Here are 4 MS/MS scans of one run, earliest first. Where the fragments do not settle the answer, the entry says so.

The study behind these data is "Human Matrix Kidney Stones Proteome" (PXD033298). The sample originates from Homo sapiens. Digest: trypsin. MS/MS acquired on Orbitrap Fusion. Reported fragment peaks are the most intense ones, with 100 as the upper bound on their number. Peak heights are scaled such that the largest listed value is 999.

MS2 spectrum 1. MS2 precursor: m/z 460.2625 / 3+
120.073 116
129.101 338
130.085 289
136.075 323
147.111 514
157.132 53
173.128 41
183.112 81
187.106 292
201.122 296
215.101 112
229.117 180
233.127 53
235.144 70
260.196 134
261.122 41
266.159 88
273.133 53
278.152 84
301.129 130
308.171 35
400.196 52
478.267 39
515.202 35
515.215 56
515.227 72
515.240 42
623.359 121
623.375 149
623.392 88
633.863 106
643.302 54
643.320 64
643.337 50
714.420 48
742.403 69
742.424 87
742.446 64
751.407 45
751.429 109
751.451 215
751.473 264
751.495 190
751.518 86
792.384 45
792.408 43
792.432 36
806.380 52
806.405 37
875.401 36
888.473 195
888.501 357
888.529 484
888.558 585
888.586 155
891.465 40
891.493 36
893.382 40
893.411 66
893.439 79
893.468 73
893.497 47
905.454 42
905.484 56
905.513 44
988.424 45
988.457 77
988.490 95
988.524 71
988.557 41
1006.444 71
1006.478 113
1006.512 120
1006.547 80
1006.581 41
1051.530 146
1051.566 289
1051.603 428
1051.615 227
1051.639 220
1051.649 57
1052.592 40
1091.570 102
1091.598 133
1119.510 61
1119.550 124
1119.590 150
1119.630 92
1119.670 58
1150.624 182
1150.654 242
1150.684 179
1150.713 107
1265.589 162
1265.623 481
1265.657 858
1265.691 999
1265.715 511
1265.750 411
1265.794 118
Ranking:
  IDVYHKYSLIK 99%
Mods: none | Species: Homo sapiens
Assignments:
* 147.111 = y1
* 260.196 = y2
* 623.375 = y5
* 751.473 = y6
* 888.529 = y7
* 1051.603 = y8
* 1150.654 = y9
* 1265.691 = y10
* 229.117 = b2
* 1006.512 = b8
* 1119.590 = b9
* 129.101 = y1-H2O
* 130.085 = y1-NH3
* 988.490 = b8-H2O
* 201.122 = a2
* 400.196 = int(VYH)
* 515.227 = int(DVYH)
* 136.075 = immonium Y

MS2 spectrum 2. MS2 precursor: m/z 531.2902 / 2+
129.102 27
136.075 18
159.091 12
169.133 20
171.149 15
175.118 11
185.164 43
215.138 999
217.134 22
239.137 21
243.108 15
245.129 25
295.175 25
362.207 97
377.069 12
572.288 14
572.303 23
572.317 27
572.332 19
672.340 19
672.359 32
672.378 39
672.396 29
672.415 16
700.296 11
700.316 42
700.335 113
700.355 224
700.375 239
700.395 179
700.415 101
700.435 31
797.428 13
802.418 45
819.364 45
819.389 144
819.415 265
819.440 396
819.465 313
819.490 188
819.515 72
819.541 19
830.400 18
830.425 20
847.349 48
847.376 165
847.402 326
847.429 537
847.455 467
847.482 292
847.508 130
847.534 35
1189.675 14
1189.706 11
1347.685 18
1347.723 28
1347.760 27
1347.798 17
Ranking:
  SSRAGLQFPV 40%
  something unlisted 60%
Assignments:
* 215.138 = y2
* 362.207 = y3
* 572.317 = b6
* 700.375 = b7
* 847.455 = b8
* 830.425 = b8-NH3
* 672.378 = a7

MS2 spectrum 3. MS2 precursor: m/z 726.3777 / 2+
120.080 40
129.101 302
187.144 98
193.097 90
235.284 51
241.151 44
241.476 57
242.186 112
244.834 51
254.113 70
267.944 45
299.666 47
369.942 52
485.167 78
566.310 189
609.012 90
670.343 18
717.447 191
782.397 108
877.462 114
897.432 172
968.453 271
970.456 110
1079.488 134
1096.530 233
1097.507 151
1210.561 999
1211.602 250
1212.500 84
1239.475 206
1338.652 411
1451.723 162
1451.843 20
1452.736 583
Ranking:
  IKNQADCIPFFR 90%
Species: Homo sapiens
Assignments:
* 566.310 = y4
* 782.397 = y6
* 897.432 = y7
* 968.453 = y8
* 1096.530 = y9
* 1210.561 = y10
* 1338.652 = y11
* 242.186 = b2
* 670.343 = b6
* 1079.488 = y9-NH3
* 120.080 = immonium F

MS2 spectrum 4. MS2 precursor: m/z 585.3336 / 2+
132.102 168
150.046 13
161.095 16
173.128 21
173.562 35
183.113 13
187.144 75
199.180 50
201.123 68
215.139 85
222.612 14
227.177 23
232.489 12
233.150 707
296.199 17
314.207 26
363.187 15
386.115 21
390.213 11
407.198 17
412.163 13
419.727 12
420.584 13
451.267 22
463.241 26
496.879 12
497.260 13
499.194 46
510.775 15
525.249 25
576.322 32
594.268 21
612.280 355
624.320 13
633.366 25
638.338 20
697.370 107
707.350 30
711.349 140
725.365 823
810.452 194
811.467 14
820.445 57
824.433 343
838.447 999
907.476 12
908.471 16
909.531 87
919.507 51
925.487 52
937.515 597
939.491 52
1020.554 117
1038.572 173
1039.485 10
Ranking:
  LLSHC[+58.0055]LLVTL 90%
Assignments:
* 132.102 = y1
* 233.150 = y2
* 227.177 = b2
* 314.207 = b3
* 451.267 = b4
* 612.280 = b5
* 725.365 = b6
* 363.187 = b6(2+)
* 838.447 = b7
* 419.727 = b7(2+)
* 937.515 = b8
* 1038.572 = b9
* 215.139 = y2-H2O
* 925.487 = y8-H2O
* 463.241 = y8-H2O(2+)
* 296.199 = b3-H2O
* 594.268 = b5-H2O
* 707.350 = b6-H2O
* 820.445 = b7-H2O
* 919.507 = b8-H2O
* 1020.554 = b9-H2O
* 510.775 = b9-H2O(2+)
* 199.180 = a2
* 697.370 = a6
* 810.452 = a7
* 576.322 = p-H2O(2+)
* 173.128 = int(LS-CO)
* 183.113 = int(LS-H2O)
* 201.123 = int(LS)
* 386.115 = int(SHC[+58.0055])
* 412.163 = int(HC[+58.0055]L)
* 499.194 = int(LSHC[+58.0055])
* 525.249 = int(HC[+58.0055]LL)